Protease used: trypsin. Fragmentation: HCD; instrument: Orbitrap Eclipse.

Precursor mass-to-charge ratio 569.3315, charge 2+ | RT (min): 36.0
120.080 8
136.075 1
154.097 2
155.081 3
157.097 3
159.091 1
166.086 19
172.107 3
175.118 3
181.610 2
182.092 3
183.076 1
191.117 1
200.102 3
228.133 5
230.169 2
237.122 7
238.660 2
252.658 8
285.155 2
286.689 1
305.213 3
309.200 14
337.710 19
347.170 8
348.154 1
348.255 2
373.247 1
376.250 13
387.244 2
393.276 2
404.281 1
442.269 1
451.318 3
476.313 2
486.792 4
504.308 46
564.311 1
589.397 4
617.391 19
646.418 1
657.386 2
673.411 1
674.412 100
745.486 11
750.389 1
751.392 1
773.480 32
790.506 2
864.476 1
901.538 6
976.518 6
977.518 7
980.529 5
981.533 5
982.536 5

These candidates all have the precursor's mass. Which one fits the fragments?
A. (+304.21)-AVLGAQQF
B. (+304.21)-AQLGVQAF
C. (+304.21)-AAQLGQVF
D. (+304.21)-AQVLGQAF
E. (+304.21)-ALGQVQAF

Answer: B
Compare the matched b and y ions: 2 for A, 8 for B, 2 for C, 6 for D and 6 for E.

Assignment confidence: 99%
Ions assigned: 674.412 is b(4), 504.308 is b(2), 773.480 is b(5), 166.086 is y(1), 617.391 is b(3), 376.250 is b(1), 745.486 is a(5), 120.080 is Imm-F, 347.170 is y(3)-H2O, 237.122 is y(2), 901.538 is b(6), 228.133 is internal-VQ, 589.397 is a(3), 200.102 is internal-QA, 157.097 is internal-GV, 172.107 is internal-QA-CO, 305.213 is intact tag, 657.386 is b(4)-NH3, 476.313 is a(2), 285.155 is internal-GVQ, 348.255 is a(1), 348.154 is y(3)-NH3, 646.418 is a(4)